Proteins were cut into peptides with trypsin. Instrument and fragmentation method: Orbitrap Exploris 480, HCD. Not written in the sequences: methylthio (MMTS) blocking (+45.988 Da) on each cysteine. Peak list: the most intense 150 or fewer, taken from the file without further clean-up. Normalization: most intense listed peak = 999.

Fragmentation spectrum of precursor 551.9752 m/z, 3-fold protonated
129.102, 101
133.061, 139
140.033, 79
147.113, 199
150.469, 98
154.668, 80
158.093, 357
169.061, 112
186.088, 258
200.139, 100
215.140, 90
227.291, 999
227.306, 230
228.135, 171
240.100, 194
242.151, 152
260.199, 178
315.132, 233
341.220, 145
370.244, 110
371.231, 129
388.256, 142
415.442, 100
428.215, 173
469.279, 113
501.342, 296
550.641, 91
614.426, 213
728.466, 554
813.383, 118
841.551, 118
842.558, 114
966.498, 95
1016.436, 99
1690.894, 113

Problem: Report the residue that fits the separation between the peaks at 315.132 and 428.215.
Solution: They sit 113.083 apart, and that matches leucine or isoleucine (L/I) (residue mass 113.084).

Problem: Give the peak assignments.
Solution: 147.113: y1 | 260.199: y2 | 388.256: y3 | 501.342: y4 | 614.426: y5 | 728.466: y6 | 841.551: y7 | 186.088: b2 | 315.132: b3 | 428.215: b4 | 813.383: b7 | 129.102: y1-H2O | 370.244: y3-H2O | 371.231: y3-NH3 | 169.061: b2-NH3 | 158.093: a2 | 200.139: int. LN-CO | 228.135: int. LN | 242.151: int. QL | 341.220: int. LNL | 469.279: int. QLNL | 842.558: y7 isotope

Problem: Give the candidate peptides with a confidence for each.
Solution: NAELEQQLNLLQLK
Probability: 0.99

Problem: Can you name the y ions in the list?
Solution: y1, y2, y3, y4, y5, y6 and y7.

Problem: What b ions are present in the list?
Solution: b2, b3, b4 and b7.

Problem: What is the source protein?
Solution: WIT1/2 N-terminal helical bundle domain-containing protein (AXX17_At2g28560, A0A178VW20), residues 510 to 523 (other genes whose proteins hold it: 2).